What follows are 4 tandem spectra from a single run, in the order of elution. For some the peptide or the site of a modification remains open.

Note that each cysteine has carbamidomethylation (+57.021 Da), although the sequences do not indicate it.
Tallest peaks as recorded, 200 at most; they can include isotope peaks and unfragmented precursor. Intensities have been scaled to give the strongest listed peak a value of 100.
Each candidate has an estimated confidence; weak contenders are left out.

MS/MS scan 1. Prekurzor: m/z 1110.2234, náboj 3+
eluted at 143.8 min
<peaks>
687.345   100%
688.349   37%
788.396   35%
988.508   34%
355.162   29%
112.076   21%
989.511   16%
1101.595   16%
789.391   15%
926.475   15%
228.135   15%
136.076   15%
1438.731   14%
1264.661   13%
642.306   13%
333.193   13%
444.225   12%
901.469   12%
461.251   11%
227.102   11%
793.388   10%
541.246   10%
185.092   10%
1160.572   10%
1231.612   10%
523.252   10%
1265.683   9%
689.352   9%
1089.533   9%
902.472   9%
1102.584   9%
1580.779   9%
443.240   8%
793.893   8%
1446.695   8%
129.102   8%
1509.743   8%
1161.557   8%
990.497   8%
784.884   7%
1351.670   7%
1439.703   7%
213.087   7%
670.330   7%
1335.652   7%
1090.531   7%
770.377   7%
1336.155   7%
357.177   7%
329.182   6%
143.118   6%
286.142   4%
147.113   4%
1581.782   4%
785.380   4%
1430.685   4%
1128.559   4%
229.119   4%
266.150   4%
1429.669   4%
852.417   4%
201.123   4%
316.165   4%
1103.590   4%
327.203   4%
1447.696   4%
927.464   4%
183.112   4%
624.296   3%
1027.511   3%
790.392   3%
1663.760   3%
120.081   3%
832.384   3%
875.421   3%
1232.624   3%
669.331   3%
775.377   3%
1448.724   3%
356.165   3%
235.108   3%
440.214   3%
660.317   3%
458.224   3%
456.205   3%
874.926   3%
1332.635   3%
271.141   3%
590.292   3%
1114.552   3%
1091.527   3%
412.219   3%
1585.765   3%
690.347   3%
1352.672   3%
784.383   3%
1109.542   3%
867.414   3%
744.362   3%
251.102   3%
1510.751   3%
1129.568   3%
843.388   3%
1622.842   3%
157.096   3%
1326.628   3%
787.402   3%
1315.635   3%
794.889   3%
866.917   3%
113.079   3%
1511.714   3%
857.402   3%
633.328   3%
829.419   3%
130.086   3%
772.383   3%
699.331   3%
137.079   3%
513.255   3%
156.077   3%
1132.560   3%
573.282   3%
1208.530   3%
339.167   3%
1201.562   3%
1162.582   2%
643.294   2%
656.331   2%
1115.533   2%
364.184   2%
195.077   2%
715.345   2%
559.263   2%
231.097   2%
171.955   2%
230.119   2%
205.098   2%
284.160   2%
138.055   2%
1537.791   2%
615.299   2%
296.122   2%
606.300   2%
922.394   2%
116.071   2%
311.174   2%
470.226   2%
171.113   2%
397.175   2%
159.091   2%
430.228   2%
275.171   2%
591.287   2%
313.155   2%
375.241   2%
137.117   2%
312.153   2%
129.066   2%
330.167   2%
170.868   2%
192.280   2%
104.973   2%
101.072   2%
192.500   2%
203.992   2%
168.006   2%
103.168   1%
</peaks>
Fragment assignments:
147.11 y1 +K
333.19 y2 +W
461.25 y3 +Q
590.29 y4 +E
687.35 y5 +P
788.40 y6 +T
901.47 y7 +L
988.51 y8 +S
1101.60 y9 +L
1264.66 y10 +Y
1351.67 y11 +S
1438.73 y12 +S
1509.74 y13 +A
1580.78 y14 +A
129.07 b2 +AG
228.14 b3 +V
357.18 b4 +E
458.22 b5 +T
559.26 b6 +T
660.32 b7 +T
1585.77 b15
793.39 b15^2
874.93 b16^2 +Y
129.10 y1-H2O
130.09 y1-NH3
316.17 y2-NH3
443.24 y3-H2O
444.23 y3-NH3
669.33 y5-H2O
670.33 y5-NH3
770.38 y6-H2O
1326.63 y23-NH3^2
339.17 b4-H2O
440.21 b5-H2O
642.31 b7-H2O
699.33 b14-H2O^2
784.38 b15-H2O^2
784.88 b15-NH3^2
101.07 a2
329.18 a4
430.23 a5
157.10 internal GV
183.11 internal LS-H2O
185.09 internal PS
201.12 internal LS
213.09 internal ET-H2O
227.10 internal PE
229.12 internal VE
231.10 internal ET
235.11 internal YA
251.10 internal SY
312.15 internal VET-H2O
330.17 internal VET
355.16 internal PEQ
364.18 internal SYL
456.21 internal TPEQ
136.08 imm. Y
143.12 imm. K(ac)
159.09 imm. W
137.08 imm. Y M+1
356.17 internal PEQ M+1
688.35 y5 M+1
689.35 y5 M+2
785.38 b15-NH3^2 M+1
793.89 b15^2 M+1
875.42 b16^2 M+1
902.47 y7 M+1
989.51 y8 M+1
1352.67 y11 M+1
1510.75 y13 M+1
1581.78 y14 M+1
Call: AGVETTTPSKQSNNK[Acetyl]YAASSYLSLTPEQWK, probability 0.65; or AGVETTTPSK[Acetyl]QSNNKYAASSYLSLTPEQWK, probability 0.35

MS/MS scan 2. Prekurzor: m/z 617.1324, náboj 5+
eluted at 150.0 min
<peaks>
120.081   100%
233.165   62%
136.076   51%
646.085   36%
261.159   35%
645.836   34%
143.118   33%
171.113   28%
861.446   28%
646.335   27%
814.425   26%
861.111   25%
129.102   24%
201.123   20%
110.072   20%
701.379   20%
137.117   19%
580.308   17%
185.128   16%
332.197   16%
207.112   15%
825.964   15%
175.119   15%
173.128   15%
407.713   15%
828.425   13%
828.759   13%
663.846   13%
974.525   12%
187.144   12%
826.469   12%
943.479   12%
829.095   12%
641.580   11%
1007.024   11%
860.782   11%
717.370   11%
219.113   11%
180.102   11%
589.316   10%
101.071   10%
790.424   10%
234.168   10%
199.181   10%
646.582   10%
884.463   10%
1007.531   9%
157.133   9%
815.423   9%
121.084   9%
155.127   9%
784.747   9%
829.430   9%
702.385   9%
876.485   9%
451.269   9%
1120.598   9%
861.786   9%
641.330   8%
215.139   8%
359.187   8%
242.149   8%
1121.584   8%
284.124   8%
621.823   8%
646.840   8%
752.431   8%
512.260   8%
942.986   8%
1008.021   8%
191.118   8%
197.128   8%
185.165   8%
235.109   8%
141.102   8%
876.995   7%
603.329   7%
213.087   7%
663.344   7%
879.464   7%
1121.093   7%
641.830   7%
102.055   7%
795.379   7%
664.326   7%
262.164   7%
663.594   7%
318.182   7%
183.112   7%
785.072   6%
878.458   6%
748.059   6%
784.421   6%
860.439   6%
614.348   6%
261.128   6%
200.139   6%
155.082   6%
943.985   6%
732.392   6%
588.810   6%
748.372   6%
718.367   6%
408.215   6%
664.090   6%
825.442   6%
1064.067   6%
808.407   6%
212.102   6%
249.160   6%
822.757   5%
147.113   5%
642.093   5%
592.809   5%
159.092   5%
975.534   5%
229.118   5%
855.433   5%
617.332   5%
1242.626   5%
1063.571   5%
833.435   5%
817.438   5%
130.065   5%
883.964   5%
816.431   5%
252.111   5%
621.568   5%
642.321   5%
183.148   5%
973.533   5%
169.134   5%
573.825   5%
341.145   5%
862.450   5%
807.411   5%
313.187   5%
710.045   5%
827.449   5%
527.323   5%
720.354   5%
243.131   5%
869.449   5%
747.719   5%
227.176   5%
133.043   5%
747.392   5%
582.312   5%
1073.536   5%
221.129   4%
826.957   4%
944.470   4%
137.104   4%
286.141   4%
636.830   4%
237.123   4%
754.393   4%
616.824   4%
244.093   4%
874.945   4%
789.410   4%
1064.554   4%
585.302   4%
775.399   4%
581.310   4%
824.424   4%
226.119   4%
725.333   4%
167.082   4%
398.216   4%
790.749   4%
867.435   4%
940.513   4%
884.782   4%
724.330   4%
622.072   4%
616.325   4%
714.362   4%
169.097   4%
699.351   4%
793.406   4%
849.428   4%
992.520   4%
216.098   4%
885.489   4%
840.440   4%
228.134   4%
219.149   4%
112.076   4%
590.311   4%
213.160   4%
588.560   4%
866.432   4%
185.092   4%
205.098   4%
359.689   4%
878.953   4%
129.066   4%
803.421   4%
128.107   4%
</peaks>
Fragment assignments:
175.12 y1 +R
451.27 y3 +LY
580.31 y4 +E
717.37 y5 +H
359.19 y5^2
814.43 y6 +P
407.71 y6^2
1073.54 y9 +AST
878.46 y15^2
942.99 y16^2 +E
1007.02 y17^2 +K
1063.57 y18^2 +L
1120.60 y19^2 +N
747.39 y19^3
860.44 y22^3 +PNQ
261.16 b2 +LF
332.20 b3 +A
699.35 y5-H2O
585.30 y10-NH3^2
642.32 y11-H2O^2
869.45 y15-H2O^2
824.42 b8-NH3
233.17 a2
242.15 internal AVA
286.14 internal STP
318.18 internal FAV
101.07 imm. Q
102.06 imm. E
110.07 imm. H
120.08 imm. F
136.08 imm. Y
121.08 imm. F M+1
234.17 a2 M+1
262.16 b2 M+1
359.69 y5^2 M+1
408.22 y6^2 M+1
581.31 y4 M+1
718.37 y5 M+1
815.42 y6 M+1
816.43 y6 M+2
817.44 y6 M+3
878.95 y15^2 M+1
943.48 y16^2 M+1
943.99 y16^2 M+2
1007.53 y17^2 M+1
1064.07 y18^2 M+1
1121.09 y19^2 M+1
Call: LFAVAPNQNLKEQGLRDIASTPHELYR at M+1, probability 0.60; or LFAVAPN[Deamidated]QNLKEQGLRDIASTPHELYR, probability 0.15; or LFAVAPNQ[Deamidated]NLKEQGLRDIASTPHELYR, probability 0.10
Protein match: Collagen alpha-2(VI) chain (COL6A2, P12110); Taxon: Homo sapiens

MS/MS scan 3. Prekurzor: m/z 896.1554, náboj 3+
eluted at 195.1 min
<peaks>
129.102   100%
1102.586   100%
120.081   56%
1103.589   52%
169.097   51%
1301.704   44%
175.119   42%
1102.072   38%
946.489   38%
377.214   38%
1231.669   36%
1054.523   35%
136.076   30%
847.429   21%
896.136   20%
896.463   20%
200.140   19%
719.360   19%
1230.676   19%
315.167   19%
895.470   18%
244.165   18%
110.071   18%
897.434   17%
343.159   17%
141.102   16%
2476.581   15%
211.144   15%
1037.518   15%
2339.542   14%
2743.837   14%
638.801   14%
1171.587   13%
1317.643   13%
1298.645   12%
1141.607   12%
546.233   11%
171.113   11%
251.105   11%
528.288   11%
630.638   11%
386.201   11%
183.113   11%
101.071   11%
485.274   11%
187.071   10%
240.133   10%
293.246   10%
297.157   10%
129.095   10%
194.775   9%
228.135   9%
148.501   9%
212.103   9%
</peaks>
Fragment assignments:
175.12 y1 +R
377.21 y3 +TT
719.36 y7
847.43 y8 +Q
946.49 y9 +V
1102.59 y11 +GV
1230.68 y12 +K
1301.70 y13 +A
200.14 b2 +AK
315.17 b3 +D
386.20 b4 +A
485.27 b5 +V
183.11 b2-NH3
297.16 b3-H2O
228.14 internal GVA
343.16 internal GGLD
101.07 imm. Q
1103.59 y11 M+1
Call: AKDAVSSGVASVVDVAKGVVQGGLDTTR, probability 0.90
Mass error: +5.4 ppm; Protein match: Perilipin-4 (PLIN4, Q96Q06); Taxon: Homo sapiens; Order not shown by the fragments: A1-K2, S6-V15, G18-V19, G22-D25

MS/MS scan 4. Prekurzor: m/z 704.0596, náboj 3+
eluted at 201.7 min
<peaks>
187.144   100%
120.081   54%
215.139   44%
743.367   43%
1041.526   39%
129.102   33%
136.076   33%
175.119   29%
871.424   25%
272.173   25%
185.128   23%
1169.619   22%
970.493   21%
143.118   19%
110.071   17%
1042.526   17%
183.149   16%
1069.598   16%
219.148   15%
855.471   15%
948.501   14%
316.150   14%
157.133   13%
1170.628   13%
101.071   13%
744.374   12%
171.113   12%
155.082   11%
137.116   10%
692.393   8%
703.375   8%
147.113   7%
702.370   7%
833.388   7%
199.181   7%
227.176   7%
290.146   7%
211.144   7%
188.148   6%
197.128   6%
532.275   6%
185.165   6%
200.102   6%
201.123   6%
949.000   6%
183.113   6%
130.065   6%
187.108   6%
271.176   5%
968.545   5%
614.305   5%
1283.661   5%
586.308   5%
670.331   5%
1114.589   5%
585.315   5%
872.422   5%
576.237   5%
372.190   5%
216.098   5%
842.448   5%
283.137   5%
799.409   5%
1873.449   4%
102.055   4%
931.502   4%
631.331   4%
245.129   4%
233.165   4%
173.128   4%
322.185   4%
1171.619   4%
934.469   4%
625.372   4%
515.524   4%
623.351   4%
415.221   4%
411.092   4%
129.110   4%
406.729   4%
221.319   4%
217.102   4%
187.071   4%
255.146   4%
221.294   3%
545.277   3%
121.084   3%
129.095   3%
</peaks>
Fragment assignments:
175.12 y1 +R
272.17 y2 +P
545.28 y5 +SGE
743.37 y7 +PT
372.19 y7^2
871.42 y8 +Q
970.49 y9 +V
1041.53 y10 +A
1169.62 y11 +K
585.32 y11^2
948.50 y19^2
215.14 b2 +TL
855.47 b18^2
255.15 y2-NH3
197.13 b2-H2O
187.14 a2
143.12 internal AV-CO
157.13 internal LA-CO
171.11 internal AV
185.13 internal LA
187.07 internal GE
187.11 internal VS
199.18 internal LL-CO
200.10 internal AGA
227.18 internal LL
316.15 internal SDL
415.22 internal VSDL
101.07 imm. Q
102.06 imm. E
188.15 a2 M+1
744.37 y7 M+1
872.42 y8 M+1
949.00 y19^2 M+1
1042.53 y10 M+1
1170.63 y11 M+1
Call: TLAGAVSDLLKAVQPTSGEPR, probability 0.99
Mass error: +6.6 ppm; Protein match: Talin-2 (TLN2, Q9Y4G6); Taxon: Homo sapiens; Order not shown by the fragments: T1-L2, A3-L10, P15-T16, S17-G18

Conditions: Sample organism: Homo sapiens. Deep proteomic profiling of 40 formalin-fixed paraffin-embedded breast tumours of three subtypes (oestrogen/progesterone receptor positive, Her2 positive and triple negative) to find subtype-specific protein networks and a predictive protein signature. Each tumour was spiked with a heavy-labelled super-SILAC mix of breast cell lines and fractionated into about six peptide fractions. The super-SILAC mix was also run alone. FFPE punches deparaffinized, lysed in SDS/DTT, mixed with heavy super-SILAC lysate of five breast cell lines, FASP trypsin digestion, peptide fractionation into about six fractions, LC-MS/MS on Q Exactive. The sample: material: breast tumour tissue (FFPE) spiked with super-SILAC mix. Digestion of the proteins employed trypsin. Method used for fragmentation: HCD.